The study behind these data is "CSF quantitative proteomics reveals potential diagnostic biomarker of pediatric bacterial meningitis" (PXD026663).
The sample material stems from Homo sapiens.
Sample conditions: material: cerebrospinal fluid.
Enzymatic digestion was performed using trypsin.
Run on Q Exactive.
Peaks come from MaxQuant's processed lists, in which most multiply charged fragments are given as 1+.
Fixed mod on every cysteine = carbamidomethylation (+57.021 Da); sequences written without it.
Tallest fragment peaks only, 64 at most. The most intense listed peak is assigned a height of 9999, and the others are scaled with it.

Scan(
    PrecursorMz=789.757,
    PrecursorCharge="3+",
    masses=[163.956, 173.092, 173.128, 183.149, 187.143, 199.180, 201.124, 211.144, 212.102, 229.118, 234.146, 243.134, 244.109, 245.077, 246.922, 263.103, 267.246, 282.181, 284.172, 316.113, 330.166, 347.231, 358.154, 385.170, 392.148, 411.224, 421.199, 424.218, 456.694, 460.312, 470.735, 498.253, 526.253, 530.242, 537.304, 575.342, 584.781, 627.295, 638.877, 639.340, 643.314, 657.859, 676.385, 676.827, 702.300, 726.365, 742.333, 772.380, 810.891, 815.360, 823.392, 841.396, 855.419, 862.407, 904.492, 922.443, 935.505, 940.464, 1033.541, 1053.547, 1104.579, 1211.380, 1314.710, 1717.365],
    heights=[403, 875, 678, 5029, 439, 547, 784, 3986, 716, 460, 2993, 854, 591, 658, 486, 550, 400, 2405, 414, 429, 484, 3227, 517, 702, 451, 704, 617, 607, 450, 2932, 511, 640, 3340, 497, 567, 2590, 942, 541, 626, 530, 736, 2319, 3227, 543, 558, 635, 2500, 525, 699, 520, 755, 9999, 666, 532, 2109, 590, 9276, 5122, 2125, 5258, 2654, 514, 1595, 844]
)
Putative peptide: VPTADLEDVLPLAEDITN[+0.9840]ILSK - 0.98
Elemental formula: C105H175N23O38; Calculated mass: 2366.2468 Da; Protein: Vitamin D-binding protein (GC, P02774); Protein positions: 243-264; Organism: Homo sapiens; Order not shown by the fragments: V1-E7, P11-L12, D15-I16, S21-K22
Peak assignments: 841.396 is b8, 1053.547 is b10, 940.464 is b9, 183.149 is int LP-CO, 211.144 is int LP, 526.253 is int PLAED, 347.231 is y3, 676.385 is y6, 234.146 is y2, 460.312 is y4, 1104.579 is y10, 575.342 is y5, 282.181 is int PLA, 657.859 is y12^2, 1033.541 is y9, 904.492 is y8, 1314.710 is y12, 173.092 is int TA, 243.134 is int LE, 201.124 is int LS, 823.392 is b8-H2O, 411.224 is int PLAE, 385.170 is int PTAD, 173.128 is int LS-CO, 245.077 is int ED, 498.253 is int PTADL, 726.365 is b7, 922.443 is b9-H2O, 627.295 is int PTADLE, 330.166 is int DIT, 229.118 is int DL, 316.113 is int AED